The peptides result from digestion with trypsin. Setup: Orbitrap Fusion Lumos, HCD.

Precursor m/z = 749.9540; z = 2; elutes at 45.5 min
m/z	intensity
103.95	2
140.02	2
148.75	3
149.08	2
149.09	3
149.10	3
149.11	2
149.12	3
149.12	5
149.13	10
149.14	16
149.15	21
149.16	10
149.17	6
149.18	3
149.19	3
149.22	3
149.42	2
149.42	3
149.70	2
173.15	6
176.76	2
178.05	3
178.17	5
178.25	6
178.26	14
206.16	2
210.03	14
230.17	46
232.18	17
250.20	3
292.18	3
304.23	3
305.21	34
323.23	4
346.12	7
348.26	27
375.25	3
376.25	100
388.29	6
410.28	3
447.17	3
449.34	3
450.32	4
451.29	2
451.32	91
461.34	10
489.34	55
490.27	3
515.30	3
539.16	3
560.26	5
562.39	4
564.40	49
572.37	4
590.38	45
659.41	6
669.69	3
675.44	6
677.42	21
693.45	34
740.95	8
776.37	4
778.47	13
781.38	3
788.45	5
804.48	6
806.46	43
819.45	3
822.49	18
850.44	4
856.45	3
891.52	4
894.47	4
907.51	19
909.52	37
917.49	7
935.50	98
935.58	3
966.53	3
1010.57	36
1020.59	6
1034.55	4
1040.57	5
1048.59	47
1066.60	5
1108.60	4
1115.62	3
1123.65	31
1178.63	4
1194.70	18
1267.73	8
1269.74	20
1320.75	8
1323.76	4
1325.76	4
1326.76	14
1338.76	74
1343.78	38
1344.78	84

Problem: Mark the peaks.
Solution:
whole tag	305.21
internal-SEE	346.12
a1	348.26
b1	376.25
internal-TSEE	447.17
y1	451.32
a2	461.34
b2	489.34
a3	562.39
y2	564.40
b3-H2O	572.37
b3	590.38
b4-H2O	659.41
y3-H2O	675.44
b4	677.42
y3	693.45
precursor-H2O²⁺	740.95
a5	778.47
b5-H2O	788.45
y4-H2O	804.48
b5	806.46
y4	822.49
y5-H2O	891.52
a6	907.51
y5	909.52
b6-H2O	917.49
b6	935.50
y6	1010.57
a7	1020.59
b7	1048.59
y7	1123.65

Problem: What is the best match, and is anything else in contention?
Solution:
  (+304.21)-ALTSEEIK(+304.21) 99%

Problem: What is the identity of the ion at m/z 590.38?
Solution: The peak at m/z 590.38 is the ion b3, which here means the first 3 residues (ALT), charge 1+.

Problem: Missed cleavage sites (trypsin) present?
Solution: No missed sites.

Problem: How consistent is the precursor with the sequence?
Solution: Error +2.3 ppm vs. calculated m/z 749.9523.